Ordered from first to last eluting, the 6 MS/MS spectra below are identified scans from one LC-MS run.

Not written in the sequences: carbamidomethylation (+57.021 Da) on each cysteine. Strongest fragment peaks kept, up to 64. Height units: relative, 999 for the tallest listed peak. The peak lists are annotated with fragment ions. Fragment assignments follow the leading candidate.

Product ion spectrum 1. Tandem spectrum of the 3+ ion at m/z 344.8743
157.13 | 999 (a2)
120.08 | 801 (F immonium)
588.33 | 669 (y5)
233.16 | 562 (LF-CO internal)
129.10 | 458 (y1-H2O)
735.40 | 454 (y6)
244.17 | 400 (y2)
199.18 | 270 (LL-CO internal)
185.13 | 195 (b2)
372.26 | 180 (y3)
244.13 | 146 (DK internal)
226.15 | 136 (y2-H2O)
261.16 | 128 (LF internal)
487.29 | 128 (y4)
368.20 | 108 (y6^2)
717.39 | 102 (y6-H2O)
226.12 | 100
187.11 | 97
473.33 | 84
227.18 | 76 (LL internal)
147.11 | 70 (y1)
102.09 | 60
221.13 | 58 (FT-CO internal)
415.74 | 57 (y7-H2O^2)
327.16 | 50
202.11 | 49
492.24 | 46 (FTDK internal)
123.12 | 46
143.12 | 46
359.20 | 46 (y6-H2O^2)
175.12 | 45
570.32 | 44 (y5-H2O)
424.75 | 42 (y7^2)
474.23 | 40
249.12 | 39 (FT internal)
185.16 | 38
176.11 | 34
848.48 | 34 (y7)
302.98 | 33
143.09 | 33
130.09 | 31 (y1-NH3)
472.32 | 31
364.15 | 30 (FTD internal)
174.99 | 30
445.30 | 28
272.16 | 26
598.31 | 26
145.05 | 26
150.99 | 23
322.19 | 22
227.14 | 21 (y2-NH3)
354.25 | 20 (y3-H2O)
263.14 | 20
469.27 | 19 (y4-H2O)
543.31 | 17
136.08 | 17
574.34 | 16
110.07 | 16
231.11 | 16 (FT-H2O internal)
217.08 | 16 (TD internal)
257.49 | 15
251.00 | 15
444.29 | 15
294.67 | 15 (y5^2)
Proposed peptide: ALLFTDKPK
Estimated confidence: 99%
Modifications: none | Error: -0.4 ppm | Bonds covered: 7 of 8 | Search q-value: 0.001 | Residues whose order the peaks leave open: A1-L2

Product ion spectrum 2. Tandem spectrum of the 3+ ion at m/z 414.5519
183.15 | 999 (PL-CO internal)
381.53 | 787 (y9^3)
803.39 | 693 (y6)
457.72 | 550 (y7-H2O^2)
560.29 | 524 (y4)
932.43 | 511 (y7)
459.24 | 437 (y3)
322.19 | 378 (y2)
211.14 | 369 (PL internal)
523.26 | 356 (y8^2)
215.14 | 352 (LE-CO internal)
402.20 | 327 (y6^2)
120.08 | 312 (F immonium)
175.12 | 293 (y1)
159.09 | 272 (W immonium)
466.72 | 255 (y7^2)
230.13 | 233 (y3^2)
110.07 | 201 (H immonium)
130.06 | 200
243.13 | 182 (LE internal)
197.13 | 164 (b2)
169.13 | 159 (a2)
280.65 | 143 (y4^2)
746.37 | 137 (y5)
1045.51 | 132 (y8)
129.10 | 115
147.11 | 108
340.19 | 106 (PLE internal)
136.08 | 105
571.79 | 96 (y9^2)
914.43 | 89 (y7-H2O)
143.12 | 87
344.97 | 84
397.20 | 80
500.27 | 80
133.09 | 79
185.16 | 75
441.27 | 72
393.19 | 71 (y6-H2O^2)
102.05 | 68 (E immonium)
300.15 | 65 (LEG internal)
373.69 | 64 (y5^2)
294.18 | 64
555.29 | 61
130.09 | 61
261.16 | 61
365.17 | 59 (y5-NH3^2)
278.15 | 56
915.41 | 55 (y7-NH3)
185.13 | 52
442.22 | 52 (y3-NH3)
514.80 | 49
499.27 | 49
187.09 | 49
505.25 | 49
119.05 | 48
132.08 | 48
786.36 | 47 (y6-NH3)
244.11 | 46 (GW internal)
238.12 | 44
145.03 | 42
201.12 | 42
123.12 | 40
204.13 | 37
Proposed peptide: VPLEGWTHFR
Estimated confidence: 99%
Modifications: none | Error: -1.1 ppm | Bonds covered: 9 of 9 | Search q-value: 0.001 | Residues whose order the peaks leave open: none

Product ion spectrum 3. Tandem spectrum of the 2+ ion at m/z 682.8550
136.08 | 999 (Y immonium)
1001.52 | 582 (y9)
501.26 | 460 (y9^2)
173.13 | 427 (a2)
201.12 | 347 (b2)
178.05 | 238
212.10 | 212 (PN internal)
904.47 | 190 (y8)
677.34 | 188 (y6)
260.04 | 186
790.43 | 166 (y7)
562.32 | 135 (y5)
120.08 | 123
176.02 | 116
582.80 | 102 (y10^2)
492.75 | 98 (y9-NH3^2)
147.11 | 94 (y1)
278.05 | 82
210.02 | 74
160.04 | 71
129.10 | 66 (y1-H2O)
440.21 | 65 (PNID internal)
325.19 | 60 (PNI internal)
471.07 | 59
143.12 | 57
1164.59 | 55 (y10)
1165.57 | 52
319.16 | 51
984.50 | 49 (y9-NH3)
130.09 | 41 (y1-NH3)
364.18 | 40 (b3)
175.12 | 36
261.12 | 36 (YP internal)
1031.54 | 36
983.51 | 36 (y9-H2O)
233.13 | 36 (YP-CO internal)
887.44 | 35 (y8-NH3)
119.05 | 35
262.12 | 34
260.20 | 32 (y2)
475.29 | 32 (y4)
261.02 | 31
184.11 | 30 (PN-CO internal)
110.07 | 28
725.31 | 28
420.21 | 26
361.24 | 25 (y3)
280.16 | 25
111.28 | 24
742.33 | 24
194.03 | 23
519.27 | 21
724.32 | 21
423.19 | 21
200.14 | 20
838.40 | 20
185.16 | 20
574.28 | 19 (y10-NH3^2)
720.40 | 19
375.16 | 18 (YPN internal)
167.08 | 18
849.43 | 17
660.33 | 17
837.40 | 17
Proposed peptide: SLYPNIDSNTLK
Estimated confidence: 99%
Modifications: none | Error: -2.1 ppm | Bonds covered: 10 of 11 | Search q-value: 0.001 | Residues whose order the peaks leave open: S1-L2

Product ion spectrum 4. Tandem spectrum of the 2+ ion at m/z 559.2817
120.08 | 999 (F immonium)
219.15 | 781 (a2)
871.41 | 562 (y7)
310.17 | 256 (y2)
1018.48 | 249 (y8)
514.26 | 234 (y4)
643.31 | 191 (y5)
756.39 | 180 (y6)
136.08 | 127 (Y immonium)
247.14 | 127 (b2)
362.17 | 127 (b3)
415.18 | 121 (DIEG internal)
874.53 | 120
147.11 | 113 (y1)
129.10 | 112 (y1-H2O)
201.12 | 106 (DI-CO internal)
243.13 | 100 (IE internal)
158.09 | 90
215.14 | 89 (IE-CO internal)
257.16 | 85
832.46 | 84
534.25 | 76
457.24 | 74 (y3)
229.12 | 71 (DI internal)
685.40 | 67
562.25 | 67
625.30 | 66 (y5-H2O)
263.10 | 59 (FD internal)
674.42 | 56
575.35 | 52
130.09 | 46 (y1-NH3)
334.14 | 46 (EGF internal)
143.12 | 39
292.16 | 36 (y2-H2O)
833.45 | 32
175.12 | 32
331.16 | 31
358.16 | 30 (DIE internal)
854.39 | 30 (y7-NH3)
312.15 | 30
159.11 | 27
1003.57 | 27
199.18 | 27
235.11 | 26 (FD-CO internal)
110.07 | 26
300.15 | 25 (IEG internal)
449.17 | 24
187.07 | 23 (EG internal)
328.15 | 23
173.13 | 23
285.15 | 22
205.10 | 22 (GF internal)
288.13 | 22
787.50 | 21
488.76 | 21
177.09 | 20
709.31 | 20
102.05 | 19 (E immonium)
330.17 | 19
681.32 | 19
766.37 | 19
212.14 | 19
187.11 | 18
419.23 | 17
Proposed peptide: VFDIEGFYK
Estimated confidence: 99%
Modifications: none | Error: -0.3 ppm | Bonds covered: 8 of 8 | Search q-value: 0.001 | Residues whose order the peaks leave open: none

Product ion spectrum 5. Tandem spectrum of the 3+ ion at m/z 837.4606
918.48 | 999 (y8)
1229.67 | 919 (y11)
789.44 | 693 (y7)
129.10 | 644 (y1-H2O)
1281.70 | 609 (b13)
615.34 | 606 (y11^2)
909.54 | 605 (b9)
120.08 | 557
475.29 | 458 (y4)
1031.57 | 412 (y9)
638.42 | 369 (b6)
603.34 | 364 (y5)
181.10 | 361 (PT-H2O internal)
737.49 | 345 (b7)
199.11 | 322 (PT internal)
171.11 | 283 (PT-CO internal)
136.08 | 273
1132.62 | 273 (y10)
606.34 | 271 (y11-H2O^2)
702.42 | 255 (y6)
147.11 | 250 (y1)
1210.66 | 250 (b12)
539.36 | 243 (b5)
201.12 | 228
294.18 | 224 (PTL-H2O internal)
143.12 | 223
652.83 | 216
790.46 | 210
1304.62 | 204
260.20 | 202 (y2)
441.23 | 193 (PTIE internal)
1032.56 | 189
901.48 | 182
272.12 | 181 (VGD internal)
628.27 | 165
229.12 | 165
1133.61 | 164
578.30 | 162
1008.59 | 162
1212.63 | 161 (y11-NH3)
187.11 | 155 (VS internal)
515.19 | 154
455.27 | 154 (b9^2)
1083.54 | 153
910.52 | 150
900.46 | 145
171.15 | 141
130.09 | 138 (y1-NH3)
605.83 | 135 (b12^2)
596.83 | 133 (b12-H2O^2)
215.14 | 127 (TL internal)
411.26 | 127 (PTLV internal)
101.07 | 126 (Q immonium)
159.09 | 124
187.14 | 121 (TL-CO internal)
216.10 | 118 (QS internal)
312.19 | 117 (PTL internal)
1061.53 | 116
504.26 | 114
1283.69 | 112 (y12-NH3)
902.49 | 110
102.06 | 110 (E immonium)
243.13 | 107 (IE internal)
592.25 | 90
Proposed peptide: KPTLVVVGDVSDAPTIESVQSQLK
Estimated confidence: 99%
Modifications: none | Error: -1.6 ppm | Bonds covered: 15 of 23 | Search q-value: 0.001 | Residues whose order the peaks leave open: K1-V5, G8-D9, V10-D12, S21-Q22

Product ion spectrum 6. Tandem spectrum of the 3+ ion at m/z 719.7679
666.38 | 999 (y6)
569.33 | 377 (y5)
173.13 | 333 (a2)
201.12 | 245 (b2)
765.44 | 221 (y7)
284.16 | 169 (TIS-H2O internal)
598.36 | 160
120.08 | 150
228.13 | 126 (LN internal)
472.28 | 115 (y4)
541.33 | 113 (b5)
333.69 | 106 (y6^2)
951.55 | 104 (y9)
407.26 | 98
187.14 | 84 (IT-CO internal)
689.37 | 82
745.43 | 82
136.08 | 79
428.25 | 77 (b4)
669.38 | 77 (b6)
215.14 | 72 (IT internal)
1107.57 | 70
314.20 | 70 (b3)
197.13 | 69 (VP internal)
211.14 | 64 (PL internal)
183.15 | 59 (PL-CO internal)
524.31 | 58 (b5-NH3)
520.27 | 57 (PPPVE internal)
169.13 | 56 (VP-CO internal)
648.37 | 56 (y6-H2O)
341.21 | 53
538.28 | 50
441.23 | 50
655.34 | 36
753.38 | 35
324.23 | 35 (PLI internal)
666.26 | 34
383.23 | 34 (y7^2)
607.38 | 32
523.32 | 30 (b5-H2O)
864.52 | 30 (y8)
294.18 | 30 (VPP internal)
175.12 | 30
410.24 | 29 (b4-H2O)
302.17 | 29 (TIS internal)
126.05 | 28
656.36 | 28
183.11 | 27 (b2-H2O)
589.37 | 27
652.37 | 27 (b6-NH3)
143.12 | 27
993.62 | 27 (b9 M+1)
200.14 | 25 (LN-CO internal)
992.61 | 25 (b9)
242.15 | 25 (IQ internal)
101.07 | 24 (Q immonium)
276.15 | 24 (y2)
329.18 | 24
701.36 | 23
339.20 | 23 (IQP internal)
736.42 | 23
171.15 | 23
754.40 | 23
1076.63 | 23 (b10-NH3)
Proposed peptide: SILNIQPLITISVVPPPVEK
Estimated confidence: 99%
Modifications: none | Error: -0.1 ppm | Bonds covered: 13 of 19 | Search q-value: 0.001 | Residues whose order the peaks leave open: S1-I2, P7-I9, T10-I11, P17-V18, E19-K20

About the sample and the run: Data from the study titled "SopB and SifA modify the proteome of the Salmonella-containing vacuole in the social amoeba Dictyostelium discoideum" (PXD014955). Species in the dataset: Dictyostelium discoideum and Salmonella enterica subsp. enterica serovar Typhimurium str. 14028S. The sample: fraction: gel slice 6. Cleaved with trypsin. Fragmentation was carried out by HCD, with Q Exactive as the instrument.